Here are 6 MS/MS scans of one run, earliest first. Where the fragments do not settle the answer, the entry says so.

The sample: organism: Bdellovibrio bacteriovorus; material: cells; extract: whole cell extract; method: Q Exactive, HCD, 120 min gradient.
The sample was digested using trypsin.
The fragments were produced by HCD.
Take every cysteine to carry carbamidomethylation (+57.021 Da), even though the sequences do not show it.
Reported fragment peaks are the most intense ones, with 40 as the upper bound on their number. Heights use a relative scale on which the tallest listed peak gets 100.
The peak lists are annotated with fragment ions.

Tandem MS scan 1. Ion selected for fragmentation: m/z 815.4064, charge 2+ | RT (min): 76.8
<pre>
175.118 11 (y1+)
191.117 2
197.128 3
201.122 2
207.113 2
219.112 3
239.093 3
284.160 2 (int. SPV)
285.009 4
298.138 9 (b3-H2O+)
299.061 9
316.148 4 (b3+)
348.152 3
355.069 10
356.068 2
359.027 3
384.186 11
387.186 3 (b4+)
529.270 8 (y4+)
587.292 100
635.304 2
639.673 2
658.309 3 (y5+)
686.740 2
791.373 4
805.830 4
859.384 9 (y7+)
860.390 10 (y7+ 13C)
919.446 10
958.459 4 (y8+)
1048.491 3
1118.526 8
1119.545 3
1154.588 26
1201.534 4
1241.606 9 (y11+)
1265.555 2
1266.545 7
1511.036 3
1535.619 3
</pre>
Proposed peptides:
* DSLASPVVSNEPQER picked at isotope +2: confident
Formula: C67H110N20O27; Order not shown by the fragments: D1-L3, S5-V7, S9-N10, P12-E14

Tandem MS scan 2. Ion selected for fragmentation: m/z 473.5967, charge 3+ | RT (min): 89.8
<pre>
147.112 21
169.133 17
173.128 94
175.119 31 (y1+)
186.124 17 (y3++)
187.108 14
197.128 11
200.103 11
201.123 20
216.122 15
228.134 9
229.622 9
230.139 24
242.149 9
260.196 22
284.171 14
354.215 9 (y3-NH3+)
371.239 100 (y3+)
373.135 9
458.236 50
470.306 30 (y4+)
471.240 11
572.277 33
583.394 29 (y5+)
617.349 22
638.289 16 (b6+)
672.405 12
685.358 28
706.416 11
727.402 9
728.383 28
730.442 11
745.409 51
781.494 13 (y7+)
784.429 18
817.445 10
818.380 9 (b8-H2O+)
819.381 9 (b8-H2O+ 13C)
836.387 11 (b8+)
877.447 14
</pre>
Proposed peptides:
* NN(+0.98)GHTLPTLVPVR: likely
* N(+0.98)NGHTLPTLVPVR: unlikely
The site of the modification is ambiguous.

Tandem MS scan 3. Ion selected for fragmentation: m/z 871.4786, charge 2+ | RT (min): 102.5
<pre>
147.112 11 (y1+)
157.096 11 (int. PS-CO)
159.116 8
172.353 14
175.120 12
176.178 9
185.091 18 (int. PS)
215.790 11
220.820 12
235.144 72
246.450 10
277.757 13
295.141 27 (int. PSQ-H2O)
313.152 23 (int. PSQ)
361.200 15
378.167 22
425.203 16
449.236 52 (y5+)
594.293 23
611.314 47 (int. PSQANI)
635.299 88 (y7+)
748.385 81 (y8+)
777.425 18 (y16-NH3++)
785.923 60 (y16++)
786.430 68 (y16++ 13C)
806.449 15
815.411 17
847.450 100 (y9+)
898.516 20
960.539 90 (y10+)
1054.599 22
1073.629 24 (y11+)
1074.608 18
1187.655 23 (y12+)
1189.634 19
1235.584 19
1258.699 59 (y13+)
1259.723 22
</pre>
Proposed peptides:
* VAPSQANILVLGESGTGK picked at isotope +1: confident
Formula: C75H129N21O26; Order not shown by the fragments: V1-A2, P3-Q5, G12-E13, S14-G17

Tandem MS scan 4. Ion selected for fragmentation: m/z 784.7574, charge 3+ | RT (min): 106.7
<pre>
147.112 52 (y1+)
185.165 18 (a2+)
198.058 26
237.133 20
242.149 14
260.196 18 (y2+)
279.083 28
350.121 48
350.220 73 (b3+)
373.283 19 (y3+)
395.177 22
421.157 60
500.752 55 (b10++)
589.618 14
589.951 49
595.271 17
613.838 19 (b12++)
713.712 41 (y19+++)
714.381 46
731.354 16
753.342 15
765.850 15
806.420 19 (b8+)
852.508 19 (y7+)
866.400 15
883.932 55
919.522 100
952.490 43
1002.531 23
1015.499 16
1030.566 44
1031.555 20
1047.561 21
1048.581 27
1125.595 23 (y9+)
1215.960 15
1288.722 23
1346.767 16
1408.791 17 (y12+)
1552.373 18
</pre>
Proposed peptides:
* IVHVDNAGHGLLWSHVQDILK picked at isotope +1: probable
Formula: C107H167N31O29; Order not shown by the fragments: I1-V2, V4-G8, W13-S14, H15-D18

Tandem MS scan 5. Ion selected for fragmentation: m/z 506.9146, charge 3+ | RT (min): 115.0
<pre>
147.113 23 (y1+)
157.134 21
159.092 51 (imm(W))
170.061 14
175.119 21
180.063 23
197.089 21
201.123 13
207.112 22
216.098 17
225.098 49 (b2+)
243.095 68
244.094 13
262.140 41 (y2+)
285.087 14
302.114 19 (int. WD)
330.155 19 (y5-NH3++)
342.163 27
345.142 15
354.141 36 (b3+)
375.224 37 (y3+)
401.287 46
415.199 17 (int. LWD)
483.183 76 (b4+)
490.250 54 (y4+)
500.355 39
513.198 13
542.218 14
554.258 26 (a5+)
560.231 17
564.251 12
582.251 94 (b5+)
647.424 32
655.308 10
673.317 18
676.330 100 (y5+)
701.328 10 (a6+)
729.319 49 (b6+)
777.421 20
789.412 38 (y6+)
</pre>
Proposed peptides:
* SHEEVFLWDLDK picked at isotope +1: probable
Formula: C70H100N16O22; Order not shown by the fragments: S1-H2

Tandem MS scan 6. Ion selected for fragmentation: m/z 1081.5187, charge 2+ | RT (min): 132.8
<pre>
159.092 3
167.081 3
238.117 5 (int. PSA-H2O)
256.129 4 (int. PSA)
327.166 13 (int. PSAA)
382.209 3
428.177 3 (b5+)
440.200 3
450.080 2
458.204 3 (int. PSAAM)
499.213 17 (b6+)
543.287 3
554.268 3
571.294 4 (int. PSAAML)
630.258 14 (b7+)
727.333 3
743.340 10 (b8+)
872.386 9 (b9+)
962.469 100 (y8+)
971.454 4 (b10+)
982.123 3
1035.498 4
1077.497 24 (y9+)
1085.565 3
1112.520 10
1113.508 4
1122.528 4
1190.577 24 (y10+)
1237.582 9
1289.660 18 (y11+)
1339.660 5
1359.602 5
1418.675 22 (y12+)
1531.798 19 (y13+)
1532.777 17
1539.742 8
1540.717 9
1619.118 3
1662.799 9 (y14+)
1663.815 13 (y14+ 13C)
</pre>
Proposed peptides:
* GDPSAAMLEVLDPEQNATFR picked at isotope +1: probable
Formula: C92H145N25O33S; Order not shown by the fragments: G1-A5, P13-R20